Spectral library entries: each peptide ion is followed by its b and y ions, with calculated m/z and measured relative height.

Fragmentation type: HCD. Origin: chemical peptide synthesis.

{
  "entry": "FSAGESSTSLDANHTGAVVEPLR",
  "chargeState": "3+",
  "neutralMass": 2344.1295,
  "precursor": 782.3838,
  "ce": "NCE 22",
  "mzs": [175.119, 235.108, 306.145, 363.166, 385.256, 492.209, 514.298, 539.804, 579.241, 596.825, 613.367, 632.344, 666.273, 689.857, 712.435, 746.399, 753.329, 789.915, 817.358, 840.439, 866.892, 883.955, 927.471, 941.541, 991.993, 1020.503, 1056.022, 1082.464, 1099.538],
  "intensities": [31, 261, 43, 68, 65, 251, 44, 44, 63, 39, 72, 79, 24, 142, 27, 124, 70, 284, 21, 316, 42, 475, 999, 51, 202, 639, 573, 20, 151],
  "ann": ["y1", "b2", "b3", "b4", "y3", "b5", "y4", "y10^2+", "b6", "y11^2+", "y5", "y12^2+", "b7", "y13^2+", "y6", "y14^2+", "b15^2+", "y15^2+", "b17^2+", "y16^2+", "b18^2+", "y17^2+", "y18^2+", "y9", "y19^2+", "y20^2+", "y21^2+", "b11", "y22^2+"]
}

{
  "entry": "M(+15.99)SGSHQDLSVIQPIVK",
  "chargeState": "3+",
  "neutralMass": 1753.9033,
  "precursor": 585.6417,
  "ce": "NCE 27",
  "mzs": [147.113, 246.181, 349.234, 380.140, 398.768, 436.682, 456.318, 480.198, 584.377, 697.461, 759.273, 760.925, 796.529, 804.441, 883.561, 959.389],
  "intensities": [403, 251, 209, 299, 99, 207, 697, 226, 340, 999, 211, 324, 258, 114, 520, 151],
  "ann": ["y1", "y2", "y6^2+", "b7^2+", "y7^2+", "b8^2+", "y4", "b9^2+", "y5", "y6", "b7", "y14^2+", "y7", "y15^2+", "y8", "b9"]
}

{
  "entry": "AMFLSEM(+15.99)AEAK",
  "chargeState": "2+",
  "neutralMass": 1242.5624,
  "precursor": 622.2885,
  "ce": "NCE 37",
  "mzs": [147.113, 203.085, 218.150, 347.193, 350.153, 418.230, 565.265, 694.308, 781.340, 894.424, 1041.492],
  "intensities": [523, 999, 424, 105, 303, 181, 196, 85, 987, 339, 226],
  "ann": ["y1", "b2", "y2", "y3", "b3", "y4", "y5", "y6", "y7", "y8", "y9"]
}